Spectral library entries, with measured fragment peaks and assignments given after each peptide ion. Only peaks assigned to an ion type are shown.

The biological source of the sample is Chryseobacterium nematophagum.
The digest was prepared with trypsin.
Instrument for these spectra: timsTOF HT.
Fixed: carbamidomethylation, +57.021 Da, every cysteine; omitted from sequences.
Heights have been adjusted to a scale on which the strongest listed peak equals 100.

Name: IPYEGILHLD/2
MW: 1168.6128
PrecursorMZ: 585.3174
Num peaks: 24
233.128 9 internal PY-CO
261.124 7 internal PY
300.158 4 internal EGI
364.236 4 internal ILH
374.205 3 b3
384.189 29 y3
390.168 7 internal PYE
447.188 8 internal PYEG
463.218 4 internal YEGI
497.273 13 y4
519.768 6 y9-H2O^2+
532.280 10 a5
560.276 18 b5
576.309 6 prec-H2O^2+
645.358 11 a6
667.379 32 y6
673.356 39 b6
758.445 10 a7
786.433 13 b7
796.424 31 y7
923.501 28 b8
959.483 61 y8
1056.537 100 y9
1169.629 27 prec
Confidence: very strong